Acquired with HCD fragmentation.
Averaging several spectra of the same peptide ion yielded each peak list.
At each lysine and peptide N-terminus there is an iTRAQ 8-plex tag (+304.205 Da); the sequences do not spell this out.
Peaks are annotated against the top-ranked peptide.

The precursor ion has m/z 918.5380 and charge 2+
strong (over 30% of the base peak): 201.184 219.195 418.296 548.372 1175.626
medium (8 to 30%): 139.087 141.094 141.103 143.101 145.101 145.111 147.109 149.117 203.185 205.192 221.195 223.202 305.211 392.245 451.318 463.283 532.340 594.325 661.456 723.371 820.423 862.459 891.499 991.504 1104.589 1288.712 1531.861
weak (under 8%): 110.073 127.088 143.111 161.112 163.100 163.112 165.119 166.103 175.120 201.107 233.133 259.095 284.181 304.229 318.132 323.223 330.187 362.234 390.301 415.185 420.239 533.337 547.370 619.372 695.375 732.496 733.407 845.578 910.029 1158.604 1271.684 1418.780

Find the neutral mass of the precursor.
With 1.00728 as the proton mass, (m/z − 1.00728) × 2 = 1835.061 Da.

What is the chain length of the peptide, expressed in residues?
Its length is 11 residues.

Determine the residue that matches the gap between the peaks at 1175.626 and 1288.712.
The spacing of 113.086 matches leucine or isoleucine (L/I), whose residue mass is 113.084.

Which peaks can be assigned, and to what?
451.32 y1 +K; 548.37 y2 +P; 661.46 y3 +L; 732.50 y4 +A; 845.58 y5 +L; 1418.78 y10; 418.30 b1 +I; 532.34 b2 +N; 619.37 b3 +S; 733.41 b4 +N; 862.46 b5 +E; 991.50 b6 +E; 1104.59 b7 +L; 1175.63 b8 +A; 1288.71 b9 +L; 1158.60 b8-NH3; 1271.68 b9-NH3; 390.30 a1; 910.03 prec-NH3++; 259.10 int(EE); 305.21 intact tag; 533.34 b2 isotope

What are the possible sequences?
INSNEELALPK
Match confidence: high